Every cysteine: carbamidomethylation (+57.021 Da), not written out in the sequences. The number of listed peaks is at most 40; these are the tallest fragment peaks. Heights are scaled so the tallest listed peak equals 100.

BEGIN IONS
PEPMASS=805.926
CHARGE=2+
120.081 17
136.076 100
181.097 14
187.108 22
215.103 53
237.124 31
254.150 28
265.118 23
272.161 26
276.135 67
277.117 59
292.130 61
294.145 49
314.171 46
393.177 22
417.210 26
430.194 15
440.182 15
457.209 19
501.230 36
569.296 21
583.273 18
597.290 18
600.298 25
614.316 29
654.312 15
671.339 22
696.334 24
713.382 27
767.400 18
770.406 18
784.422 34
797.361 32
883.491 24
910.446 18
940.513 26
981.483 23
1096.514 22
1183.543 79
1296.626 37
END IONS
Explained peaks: {"y2": 294.145, "y3": 457.209, "y5": 671.339, "b3": 272.161, "b5": 501.230, "b6": 614.316, "b7": 713.382, "b8": 784.422, "b9": 883.491, "b10": 940.513, "y2-H2O": 276.135, "y2-NH3": 277.117, "y3-NH3": 440.182, "y5-NH3": 654.312, "b3-H2O": 254.150, "b6-NH3": 597.290, "b8-NH3": 767.400, "int(TY-CO)": 237.124, "int(TY)": 265.118, "int(YQ)": 292.130, "int(TYQ)": 393.177, "Imm-F": 120.081, "Imm-Y": 136.076}
Assignment: VATDNIVAVGLTYQF [99%]
Mods: none | Molecular formula: C74H115N17O23 | Monoisotopic mass: 1609.8352 Da | Matched intensity: 61% | Bonds covered: 9 of 14 | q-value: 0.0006 | Neutral mass: 1609.837 Da | Stretches of unproven order: V1-T3, D4-N5, L11-T12, Q14-F15

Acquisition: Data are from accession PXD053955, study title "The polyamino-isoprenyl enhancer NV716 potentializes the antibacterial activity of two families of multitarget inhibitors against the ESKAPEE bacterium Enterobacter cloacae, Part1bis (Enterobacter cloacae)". Sample origin: Enterobacter cloacae. Experimental condition: strain: ATCC 23355; material: cell lysate; extract: streptavidin enrichment of click-labelled proteins. Protease used: trypsin. Analysis was carried out on Q Exactive Plus. Fragment peaks have been charge-reduced to 1+ wherever their charge could be determined.